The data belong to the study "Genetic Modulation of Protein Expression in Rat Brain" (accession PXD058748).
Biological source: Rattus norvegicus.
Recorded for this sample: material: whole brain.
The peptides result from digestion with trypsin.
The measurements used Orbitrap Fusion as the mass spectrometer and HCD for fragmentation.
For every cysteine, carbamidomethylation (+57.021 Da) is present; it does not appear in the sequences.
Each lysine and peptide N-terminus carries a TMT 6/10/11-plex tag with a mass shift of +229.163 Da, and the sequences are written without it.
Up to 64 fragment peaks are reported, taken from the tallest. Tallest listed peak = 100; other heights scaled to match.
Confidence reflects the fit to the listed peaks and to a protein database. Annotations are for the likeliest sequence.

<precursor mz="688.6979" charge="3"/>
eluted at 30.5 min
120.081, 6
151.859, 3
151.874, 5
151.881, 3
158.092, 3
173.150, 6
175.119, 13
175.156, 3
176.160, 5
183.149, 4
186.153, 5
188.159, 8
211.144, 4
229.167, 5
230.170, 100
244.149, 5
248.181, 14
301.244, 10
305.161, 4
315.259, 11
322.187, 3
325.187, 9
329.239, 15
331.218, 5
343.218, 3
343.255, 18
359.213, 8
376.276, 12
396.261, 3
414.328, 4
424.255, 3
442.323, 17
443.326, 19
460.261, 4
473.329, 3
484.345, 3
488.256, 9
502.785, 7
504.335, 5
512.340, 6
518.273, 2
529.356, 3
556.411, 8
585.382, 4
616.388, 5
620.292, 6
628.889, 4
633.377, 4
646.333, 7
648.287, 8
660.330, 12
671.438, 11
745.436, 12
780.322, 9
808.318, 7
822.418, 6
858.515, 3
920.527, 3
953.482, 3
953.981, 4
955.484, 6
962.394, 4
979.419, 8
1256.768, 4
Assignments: y1 = 175.119 | y2 = 322.187 | y6 = 745.436 | y9 = 1256.768 | y9^2 = 628.889 | b1 = 359.213 | b2 = 488.256 | b3 = 648.287 | b4 = 808.318 | b6 = 962.394 | b7^2 = 660.330 | b10^2 = 822.418 | y1-NH3 = 158.092 | y2-NH3 = 305.161 | y4-NH3 = 518.273 | a1 = 331.218 | a2 = 460.261 | a3 = 620.292 | a4 = 780.322 | internal PLN = 325.187 | internal PLNV = 424.255 | internal PGK = 512.340 | imm. F = 120.081 | tag ion = 230.170
Top hit: EECCPGKPLNVFR - 0.99
Precursor error: +1.0 ppm
Explained intensity: 48%
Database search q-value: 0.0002
Protein: Leucine--tRNA ligase, cytoplasmic (Lars1, Q5PPJ6)
Neutral mass: 2063.072 Da